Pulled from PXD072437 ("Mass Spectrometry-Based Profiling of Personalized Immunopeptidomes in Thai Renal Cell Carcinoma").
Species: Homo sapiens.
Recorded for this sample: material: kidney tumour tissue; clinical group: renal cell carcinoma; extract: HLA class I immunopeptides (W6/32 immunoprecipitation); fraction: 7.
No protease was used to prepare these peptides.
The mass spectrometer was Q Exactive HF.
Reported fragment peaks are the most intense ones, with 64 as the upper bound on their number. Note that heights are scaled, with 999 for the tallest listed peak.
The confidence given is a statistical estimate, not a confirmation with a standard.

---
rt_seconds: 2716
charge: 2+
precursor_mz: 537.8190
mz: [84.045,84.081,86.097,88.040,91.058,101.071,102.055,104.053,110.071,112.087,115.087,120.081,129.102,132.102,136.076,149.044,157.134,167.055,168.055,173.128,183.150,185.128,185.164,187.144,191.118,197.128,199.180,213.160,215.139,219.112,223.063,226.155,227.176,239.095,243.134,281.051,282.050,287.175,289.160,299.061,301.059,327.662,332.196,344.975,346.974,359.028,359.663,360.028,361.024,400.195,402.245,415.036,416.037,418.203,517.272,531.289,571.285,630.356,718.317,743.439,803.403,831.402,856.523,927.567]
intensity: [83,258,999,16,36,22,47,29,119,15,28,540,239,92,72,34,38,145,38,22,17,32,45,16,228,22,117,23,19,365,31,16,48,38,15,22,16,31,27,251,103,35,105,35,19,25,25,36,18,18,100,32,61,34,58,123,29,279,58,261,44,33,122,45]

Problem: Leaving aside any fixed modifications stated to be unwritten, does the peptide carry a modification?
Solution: None to report.

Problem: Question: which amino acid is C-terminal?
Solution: That is leucine or isoleucine (L/I).

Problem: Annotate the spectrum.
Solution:
132.102,y1 +I
402.245,y3 +NR
531.289,y4 +E
630.356,y5 +V
743.439,y6 +L
856.523,y7 +L
927.567,y8 +A
219.112,b2 +FA
332.196,b3 +L
191.118,a2
157.134,int(AL-28)
185.128,int(AL)
185.164,int(LV-28)
199.180,int(LL-28)
213.160,int(LV)
227.176,int(LL)
400.195,int(ENR)
84.045,immonium E-18
86.097,immonium L/I
102.055,immonium E
112.087,immonium R-17
120.081,immonium F

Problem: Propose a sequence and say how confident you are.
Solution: {"FALLVENRI": "99%"}